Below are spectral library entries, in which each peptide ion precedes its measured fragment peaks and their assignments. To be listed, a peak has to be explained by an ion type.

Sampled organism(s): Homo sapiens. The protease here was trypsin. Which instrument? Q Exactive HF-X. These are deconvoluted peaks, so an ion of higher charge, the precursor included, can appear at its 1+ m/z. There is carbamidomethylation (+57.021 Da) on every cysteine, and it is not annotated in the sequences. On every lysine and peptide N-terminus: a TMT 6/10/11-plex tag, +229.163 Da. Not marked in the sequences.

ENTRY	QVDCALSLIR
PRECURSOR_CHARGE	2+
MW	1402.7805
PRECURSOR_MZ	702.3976
101.071 4.1 immonium Q | 112.087 3.3 immonium R-NH3 | 133.043 3.2 immonium C(cam) | 158.092 6.9 y1-NH3 | 175.119 46.8 y1
230.170 100.0 tag ion | 271.177 8.1 y2-NH3 | 288.203 3.6 y2 | 330.234 11.4 a1 | 347.102 2.4 DCA internal
358.228 21.0 b1 | 429.303 2.4 a2 | 457.297 8.2 b2 | 488.319 2.7 y4 | 544.328 2.5 a3
572.325 18.6 b3 | 672.440 2.7 y6 | 693.392 3.3 precursor-H2O++ | 732.355 9.4 b4 | 775.395 2.4 a5
803.393 18.9 b5 | 832.470 30.5 y7 | 916.475 7.2 b6 | 947.498 7.2 y8 | 985.497 14.3 b7-H2O
1003.509 11.8 b7 | 1046.568 13.6 y9 | 1098.582 2.5 b8-H2O | 1116.594 2.5 b8 | 1403.789 87.0 precursor
Chance of being right: 99%

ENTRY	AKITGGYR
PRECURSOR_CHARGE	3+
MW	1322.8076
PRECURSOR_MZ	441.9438
112.088 6.8 immonium R-NH3 | 136.077 24.5 immonium Y | 157.110 1.2 y1-H2O | 158.094 11.5 y1-NH3 | 175.121 38.0 y1
230.173 33.3 tag ion | 301.210 2.9 b1 | 321.159 7.3 y2-NH3 | 338.186 4.9 y2 | 386.283 2.8 b3++
452.229 2.8 y4 | 553.278 6.5 y5 | 575.360 1.5 b7++ | 666.364 3.6 y6 | 743.561 4.2 a3
872.606 3.0 b4 | 929.629 7.8 b5 | 958.655 6.9 a6 | 986.650 22.3 b6 | 1023.623 3.8 y7
1323.829 100.0 precursor
Chance of being right: 99%

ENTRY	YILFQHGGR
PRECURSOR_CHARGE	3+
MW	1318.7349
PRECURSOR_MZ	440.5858
101.071 10.9 immonium Q | 110.071 100.0 immonium H | 112.087 4.6 immonium R-NH3 | 120.081 73.8 immonium F | 136.076 75.7 immonium Y
158.092 8.3 y1-NH3 | 175.119 20.0 y1 | 195.087 8.1 HG internal | 213.614 16.3 y4++ | 215.113 2.2 y2-NH3
230.170 54.0 tag ion | 232.140 3.3 y2 | 272.135 5.7 y3-NH3 | 289.162 40.2 y3 | 365.238 10.1 a1
380.166 2.2 QHGG internal | 393.233 53.0 b1 | 409.194 5.3 y4-NH3 | 426.220 36.7 y4 | 506.317 72.1 b2
537.251 22.2 y5-NH3 | 554.278 9.6 y5 | 619.401 52.9 b3 | 701.348 9.7 y6 | 738.471 1.8 a4
766.469 9.1 b4 | 927.510 1.4 y8
Chance of being right: 99%

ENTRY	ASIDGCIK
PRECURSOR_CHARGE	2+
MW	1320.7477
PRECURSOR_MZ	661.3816
133.043 2.5 immonium C(cam) | 230.170 77.6 tag ion | 273.212 7.7 a1 | 301.207 9.5 b1 | 376.276 38.7 y1
388.240 10.9 b2 | 473.330 16.6 a3 | 489.360 6.0 y2 | 501.326 2.6 b3 | 616.351 20.8 b4
649.392 1.9 y3 | 673.376 1.8 b5 | 706.413 24.8 y4 | 805.407 4.6 a6 | 821.439 7.1 y5
833.402 5.0 b6 | 946.491 1.3 b7 | 1021.559 6.2 y7 | 1321.761 100.0 precursor
Chance of being right: 99%